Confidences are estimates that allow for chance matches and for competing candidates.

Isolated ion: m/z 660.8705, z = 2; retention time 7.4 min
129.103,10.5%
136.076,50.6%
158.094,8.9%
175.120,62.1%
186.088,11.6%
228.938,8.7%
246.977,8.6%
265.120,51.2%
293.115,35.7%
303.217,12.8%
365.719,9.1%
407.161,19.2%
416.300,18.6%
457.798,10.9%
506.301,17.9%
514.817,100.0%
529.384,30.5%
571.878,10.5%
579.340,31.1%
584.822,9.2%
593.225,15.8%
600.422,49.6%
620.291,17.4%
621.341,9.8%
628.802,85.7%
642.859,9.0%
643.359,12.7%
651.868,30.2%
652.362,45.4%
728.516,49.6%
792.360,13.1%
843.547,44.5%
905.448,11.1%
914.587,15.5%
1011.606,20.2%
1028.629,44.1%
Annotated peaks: {"136.076": "imm Y", "158.094": "y1-17", "175.120": "y1", "186.088": "internal NA", "265.120": "a2", "293.115": "b2", "303.217": "y2", "407.161": "b3", "416.300": "y3", "457.798": "y8^2", "506.301": "y9-17^2", "514.817": "y9^2", "529.384": "y4", "579.340": "y10^2", "593.225": "b5", "600.422": "y5", "651.868": "p-18^2", "652.362": "p-17^2", "728.516": "y6", "792.360": "b7", "843.547": "y7", "905.448": "b8", "914.587": "y8", "1011.606": "y9-17", "1028.629": "y9"}
Sequence: YENADKAIIKR
Estimated probability: 99%
Lower-ranked matches: none
PTMs: none | Elemental formula: C58H97N17O18 | Monoisotopic mass: 1319.7197 Da | Mass error: +5.1 ppm | Bonds covered: 10 of 10 | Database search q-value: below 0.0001 | Protein match: methylaspartate ammonia-lyase (DEACI_0128, A0A8S0WDS4) | Location: 179-189 | Organism: Acididesulfobacillus acetoxydans | Residues the ladder does not order: none

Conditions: Source species: Acididesulfobacillus acetoxydans. Experimental condition: strain: DSM 29876; material: cells; medium: anoxic basal medium with glycerol and yeast extract; time: mid-exponential phase; treatment: nitrate as electron acceptor (20 mM nitrate). Cleavage enzyme: trypsin. Mass spectrometer Orbitrap Exploris 480, fragmentation HCD.